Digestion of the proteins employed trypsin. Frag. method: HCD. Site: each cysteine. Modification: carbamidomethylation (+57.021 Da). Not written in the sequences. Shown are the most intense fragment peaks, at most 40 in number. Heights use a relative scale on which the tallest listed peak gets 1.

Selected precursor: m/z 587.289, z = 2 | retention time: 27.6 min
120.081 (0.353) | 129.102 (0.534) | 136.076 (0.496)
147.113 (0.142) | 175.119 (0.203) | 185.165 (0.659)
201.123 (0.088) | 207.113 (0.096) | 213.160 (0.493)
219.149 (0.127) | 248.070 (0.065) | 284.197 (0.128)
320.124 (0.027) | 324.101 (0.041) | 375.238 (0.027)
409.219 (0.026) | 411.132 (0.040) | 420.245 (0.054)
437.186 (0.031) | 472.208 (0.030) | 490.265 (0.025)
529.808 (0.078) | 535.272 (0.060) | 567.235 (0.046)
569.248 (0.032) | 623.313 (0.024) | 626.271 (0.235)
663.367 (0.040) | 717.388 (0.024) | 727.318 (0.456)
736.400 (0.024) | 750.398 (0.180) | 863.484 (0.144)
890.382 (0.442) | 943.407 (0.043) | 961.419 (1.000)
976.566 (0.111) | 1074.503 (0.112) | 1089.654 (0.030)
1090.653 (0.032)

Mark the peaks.
imm F 120.081; imm Y 136.076; y1 175.119; a2 185.165; b2 213.160; b3 284.197; y3 409.219; y7-17^2 437.186; y8-18^2 472.208; y4 569.248; y5 626.271; y6 727.318; y7 890.382; y8-18 943.407; y8 961.419; y9 1074.503

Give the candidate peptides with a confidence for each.
  VLAYTGCFSR: 99%

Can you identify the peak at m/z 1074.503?
The ion y9 gives the peak at m/z 1074.503; it corresponds to the last 9 residues (LAYTGCFSR), charge 1+.

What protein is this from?
Ubiquitin carboxyl-terminal hydrolase 32 (USP32, Q8NFA0), residues 635 to 644.

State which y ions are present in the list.
y1, y3, y4, y5, y6, y7, y8 and y9.